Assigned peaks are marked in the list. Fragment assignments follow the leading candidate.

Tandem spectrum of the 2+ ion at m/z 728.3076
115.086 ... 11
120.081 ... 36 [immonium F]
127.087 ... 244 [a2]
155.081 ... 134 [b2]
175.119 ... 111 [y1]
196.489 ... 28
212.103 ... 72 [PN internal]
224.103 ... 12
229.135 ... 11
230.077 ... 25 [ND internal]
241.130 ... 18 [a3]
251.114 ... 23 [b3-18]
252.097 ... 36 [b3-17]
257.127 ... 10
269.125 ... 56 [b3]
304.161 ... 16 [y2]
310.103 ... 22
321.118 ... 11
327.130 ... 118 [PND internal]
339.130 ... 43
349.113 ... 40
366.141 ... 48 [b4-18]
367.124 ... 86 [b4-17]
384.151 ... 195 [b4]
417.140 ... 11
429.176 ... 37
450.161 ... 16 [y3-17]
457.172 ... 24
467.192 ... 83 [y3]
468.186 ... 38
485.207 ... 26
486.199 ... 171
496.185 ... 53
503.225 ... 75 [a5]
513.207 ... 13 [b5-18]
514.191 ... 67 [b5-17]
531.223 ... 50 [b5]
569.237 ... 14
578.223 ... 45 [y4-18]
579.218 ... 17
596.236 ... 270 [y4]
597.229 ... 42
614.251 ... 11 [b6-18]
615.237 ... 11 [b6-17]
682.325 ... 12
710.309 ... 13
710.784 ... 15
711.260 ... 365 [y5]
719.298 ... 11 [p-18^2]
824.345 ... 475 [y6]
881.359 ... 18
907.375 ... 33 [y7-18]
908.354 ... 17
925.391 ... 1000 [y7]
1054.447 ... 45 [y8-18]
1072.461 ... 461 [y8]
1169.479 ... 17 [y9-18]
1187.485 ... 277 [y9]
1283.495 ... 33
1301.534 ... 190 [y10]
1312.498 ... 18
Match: GPNDFTLDEM[Dioxidation]ER - 90%
Mods: dioxidation on M10; Elemental formula: C59H90N16O25S; Theoretical neutral mass: 1454.5984 Da; Cleavages seen: 10 of 11; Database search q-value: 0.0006; Protein's organism: Sordaria macrospora; Neutral mass: 1454.601 Da; Order taken from the database: G1-P2

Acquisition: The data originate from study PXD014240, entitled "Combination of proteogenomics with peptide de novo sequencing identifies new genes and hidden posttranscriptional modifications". The biological source of the sample is Sordaria macrospora. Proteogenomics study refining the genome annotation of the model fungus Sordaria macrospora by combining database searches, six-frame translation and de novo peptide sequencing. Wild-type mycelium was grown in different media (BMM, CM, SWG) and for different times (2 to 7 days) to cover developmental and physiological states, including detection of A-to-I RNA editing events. Conditions of this sample: strain: R19027 (wild type); genotype: wild type; genome: PRJNA391581; material: mycelium; time: 7 days; medium: BMM liquid medium; method: trypsin digestion, pH 8. Digestion: trypsin.